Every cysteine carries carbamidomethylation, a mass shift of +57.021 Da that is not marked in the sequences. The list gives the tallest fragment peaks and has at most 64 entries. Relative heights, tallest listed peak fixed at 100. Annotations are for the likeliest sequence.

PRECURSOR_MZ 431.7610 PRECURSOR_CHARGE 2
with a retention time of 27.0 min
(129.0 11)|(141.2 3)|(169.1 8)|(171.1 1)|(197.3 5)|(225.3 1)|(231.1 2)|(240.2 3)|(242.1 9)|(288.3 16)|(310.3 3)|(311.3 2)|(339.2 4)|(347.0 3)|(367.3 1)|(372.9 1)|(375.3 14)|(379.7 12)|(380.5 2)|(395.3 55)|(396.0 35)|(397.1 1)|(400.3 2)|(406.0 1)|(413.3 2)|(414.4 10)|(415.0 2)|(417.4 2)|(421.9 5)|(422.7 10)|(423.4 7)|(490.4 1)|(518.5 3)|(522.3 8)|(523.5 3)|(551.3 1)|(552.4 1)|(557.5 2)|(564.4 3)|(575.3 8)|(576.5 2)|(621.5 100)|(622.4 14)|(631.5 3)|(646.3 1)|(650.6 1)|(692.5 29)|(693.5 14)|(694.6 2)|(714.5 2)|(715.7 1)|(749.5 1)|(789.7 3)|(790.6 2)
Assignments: [(288.3, "y2"), (564.4, "y4"), (621.5, "y5"), (375.3, "y6++"), (242.1, "b2"), (575.3, "b5"), (400.3, "y3-NH3"), (422.7, "p-H2O++"), (576.5, "b5 iso1"), (622.4, "y5 iso1")]
Possible sequences:
- LKGFEIR: secure, 98%
PTMs: none | Precursor mass error: +0.2 ppm | Matched intensity: 40% | Neutral mass: 861.507 Da

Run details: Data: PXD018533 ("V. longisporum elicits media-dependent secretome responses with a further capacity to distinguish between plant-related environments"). Species of origin: Verticillium longisporum. Sample conditions: strain: Vl43; material: culture supernatant (exoproteome); medium: simulated xylem medium; time: 4 days in test medium after 4 days pre-culture. Digestion: trypsin. Recorded with CID fragmentation (instrument: LTQ Orbitrap Velos). MS2 resolution: low (0.5 m/z tolerance).